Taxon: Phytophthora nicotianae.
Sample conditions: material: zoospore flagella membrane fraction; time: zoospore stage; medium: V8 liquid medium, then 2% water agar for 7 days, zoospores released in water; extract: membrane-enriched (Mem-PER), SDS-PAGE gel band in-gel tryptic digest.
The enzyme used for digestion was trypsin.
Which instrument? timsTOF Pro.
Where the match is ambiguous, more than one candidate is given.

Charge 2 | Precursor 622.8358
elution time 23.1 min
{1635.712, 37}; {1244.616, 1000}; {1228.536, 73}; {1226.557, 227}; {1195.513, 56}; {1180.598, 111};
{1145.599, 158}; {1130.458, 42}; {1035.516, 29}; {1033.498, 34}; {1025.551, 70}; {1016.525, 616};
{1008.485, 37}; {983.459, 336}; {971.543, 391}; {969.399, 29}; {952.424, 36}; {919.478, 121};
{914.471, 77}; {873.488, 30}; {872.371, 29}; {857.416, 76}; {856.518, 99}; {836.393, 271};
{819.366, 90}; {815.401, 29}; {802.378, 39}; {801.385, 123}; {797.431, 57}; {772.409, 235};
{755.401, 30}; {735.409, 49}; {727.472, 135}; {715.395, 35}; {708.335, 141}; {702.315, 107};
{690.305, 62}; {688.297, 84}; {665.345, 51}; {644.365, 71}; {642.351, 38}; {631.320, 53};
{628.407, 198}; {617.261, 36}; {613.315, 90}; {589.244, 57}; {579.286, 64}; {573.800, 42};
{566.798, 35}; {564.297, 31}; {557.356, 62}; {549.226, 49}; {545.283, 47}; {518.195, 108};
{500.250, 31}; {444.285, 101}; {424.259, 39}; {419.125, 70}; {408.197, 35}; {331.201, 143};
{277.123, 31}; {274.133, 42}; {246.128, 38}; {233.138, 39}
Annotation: {"y3 +PSK": 331.201, "y4 +I": 444.285, "y6 +AI": 628.407, "y7 +V": 727.472, "y8 +E": 856.518, "y9 +D": 971.543, "y10 +C[Propionamide]": 1145.599, "b4": 518.195, "b5 +V": 617.261, "b6 +A": 688.297, "b7 +I": 801.385, "b8 +I": 914.471, "y10-H2O++": 564.297, "a2": 246.128, "int(C[Propionamide]DE)": 419.125}
Assignment: VC[Propionamide]DEVAIIPSK (0.90)
Modified residues: propionamide on C2 | Calculated monoisotopic mass: 1243.6482 Da | Error: +7.1 ppm | Share of listed intensity explained: 26% | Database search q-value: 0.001 | Order taken from the database: P9-K11